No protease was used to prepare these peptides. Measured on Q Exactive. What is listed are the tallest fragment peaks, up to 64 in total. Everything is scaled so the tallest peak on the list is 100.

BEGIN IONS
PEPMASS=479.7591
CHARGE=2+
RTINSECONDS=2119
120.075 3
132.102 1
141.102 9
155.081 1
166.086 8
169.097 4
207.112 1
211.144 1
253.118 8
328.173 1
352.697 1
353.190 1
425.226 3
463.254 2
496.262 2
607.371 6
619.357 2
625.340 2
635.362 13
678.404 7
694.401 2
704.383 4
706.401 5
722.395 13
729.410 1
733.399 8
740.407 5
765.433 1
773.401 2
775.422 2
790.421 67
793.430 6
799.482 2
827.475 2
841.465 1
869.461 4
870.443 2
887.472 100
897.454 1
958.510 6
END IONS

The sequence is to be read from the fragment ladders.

Precursor neutral mass is 957.504 Da (m/z 479.7591, charge state 2+).

Here is the y series, read from the C-terminus and starting from water plus a proton (19.018):
y1 166.086: +147.068 = F
y2 253.118: +87.032 = S
y4 463.254: +210.136 = maybe L/I + P; order not shown
y5 619.357: +156.103 = R
y6 733.399: +114.042 = N
y7 790.421: +57.022 = G
y8 887.472: +97.051 = P
From the final y ion to the whole peptide (MH+): 71.04 = A

Beginning at a proton (1.007), read the b ions from the N-terminus:
b2 169.097: +168.090 = maybe A + P; order not shown
b ion 496.262: +327.165 = residues left unassigned
b ion 706.401: +210.139 = maybe L/I + P; order not shown
b ion 793.430: +87.029 = S
MH+ - H2O - last b ion: 147.07 = F

Putting the steps together: APGNR{210.139}SF. This is not a full sequence.

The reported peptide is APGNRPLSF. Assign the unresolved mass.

210.139 Da is PL, whose residues add up to 210.137.
Whole peptide: calculated 957.503 Da, measured 957.504.

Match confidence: 0.99
Ions assigned: 141.10 -> a2 | 155.08 -> int PG | 166.09 -> y1 | 169.10 -> b2 | 211.14 -> int PL | 253.12 -> y2 | 328.17 -> int GNR | 425.23 -> int PGNR | 463.25 -> y4 | 496.26 -> b5 | 619.36 -> y5 | 635.36 -> int PGNRPL | 678.40 -> a7 | 706.40 -> b7 | 733.40 -> y6 | 765.43 -> a8 | 773.40 -> y7-NH3 | 775.42 -> b8-H2O | 790.42 -> y7 | 793.43 -> b8 | 869.46 -> y8-H2O | 870.44 -> y8-NH3 | 887.47 -> y8 | 958.51 -> precursor